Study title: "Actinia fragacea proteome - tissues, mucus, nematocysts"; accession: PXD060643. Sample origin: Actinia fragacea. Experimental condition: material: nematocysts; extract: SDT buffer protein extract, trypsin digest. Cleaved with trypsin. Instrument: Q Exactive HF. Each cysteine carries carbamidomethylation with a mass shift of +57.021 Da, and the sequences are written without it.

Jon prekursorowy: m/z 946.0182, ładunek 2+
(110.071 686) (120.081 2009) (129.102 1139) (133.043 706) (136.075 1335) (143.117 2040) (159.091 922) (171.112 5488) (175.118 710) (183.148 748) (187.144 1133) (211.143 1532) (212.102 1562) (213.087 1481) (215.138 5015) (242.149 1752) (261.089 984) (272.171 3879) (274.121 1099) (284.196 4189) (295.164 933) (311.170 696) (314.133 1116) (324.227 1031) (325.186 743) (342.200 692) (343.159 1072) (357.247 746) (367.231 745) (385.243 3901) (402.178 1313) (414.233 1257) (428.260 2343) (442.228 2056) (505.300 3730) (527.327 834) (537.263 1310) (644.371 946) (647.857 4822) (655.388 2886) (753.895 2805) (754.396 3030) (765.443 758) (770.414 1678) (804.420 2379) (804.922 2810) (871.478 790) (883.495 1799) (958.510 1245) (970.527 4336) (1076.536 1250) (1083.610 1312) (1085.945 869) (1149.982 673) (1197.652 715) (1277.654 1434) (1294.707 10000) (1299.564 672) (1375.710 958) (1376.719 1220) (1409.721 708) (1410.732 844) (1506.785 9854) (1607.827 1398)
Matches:
- AVITPDPNLSIDQVGVPR | 99%
Calculated mass: 1890.0211 Da
Error: +0.4 ppm
Share of listed intensity explained: 72%
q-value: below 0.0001
Protein: DNA-directed RNA polymerase subunit (LOC116295526, A0A6P8I321)
Neutral mass: 1890.022 Da
Order taken from the database: A1-V2, G15-V16
Assigned peaks: y1 (175.12) | y2 (272.17) | y4 (428.26) | y5 (527.33) | y6 (655.39) | y7 (770.41) | y8 (883.50) | y9 (970.53) | y10 (1083.61) | y11 (1197.65) | y12 (1294.71) | y12++ (647.86) | y13 (1409.72) | y14 (1506.79) | y14++ (753.90) | y15 (1607.83) | y15++ (804.42) | b2 (171.11) | b3 (284.20) | b4 (385.24) | b4-H2O (367.23) | a2 (143.12) | a4 (357.25) | int IT-CO (187.14) | int PN (212.10) | int PD (213.09) | int IT (215.14) | int TPD (314.13) | int PNL (325.19) | int DQV (343.16) | int PDPNL (537.26) | y14++ isotope (754.40) | y15++ isotope (804.92) | y13 isotope (1410.73)